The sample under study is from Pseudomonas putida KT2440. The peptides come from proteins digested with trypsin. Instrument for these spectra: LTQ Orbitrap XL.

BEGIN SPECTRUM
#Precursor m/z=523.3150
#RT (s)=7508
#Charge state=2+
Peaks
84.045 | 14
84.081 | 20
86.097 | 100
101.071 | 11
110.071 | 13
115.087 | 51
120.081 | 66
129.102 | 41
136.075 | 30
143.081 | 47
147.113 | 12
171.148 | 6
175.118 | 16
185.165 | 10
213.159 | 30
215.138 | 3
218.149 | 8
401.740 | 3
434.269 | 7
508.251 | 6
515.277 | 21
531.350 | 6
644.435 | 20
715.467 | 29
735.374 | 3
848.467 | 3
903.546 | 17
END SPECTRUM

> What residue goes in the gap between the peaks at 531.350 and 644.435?
The separation is 113.085, consistent with leucine or isoleucine (L/I) at residue mass 113.084.

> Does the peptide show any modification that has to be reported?
Negative.

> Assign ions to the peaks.
147.113 = y1 +K; 218.149 = y2 +A; 531.350 = y5 +SLI; 644.435 = y6 +L; 715.467 = y7 +A; 903.546 = y9 +ST; 143.081 = b2 +AA; 515.277 = b6; 129.102 = y1-H2O; 115.087 = a2; 84.081 = immonium K-NH3; 86.097 = immonium L/I

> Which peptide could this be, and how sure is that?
{"AASTALSLIAK": 0.99}

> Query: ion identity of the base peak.
m/z 86.097: immonium L/I, the immonium ion of leucine or isoleucine.

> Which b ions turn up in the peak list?
b2 and b6.

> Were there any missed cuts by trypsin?
Zero missed sites.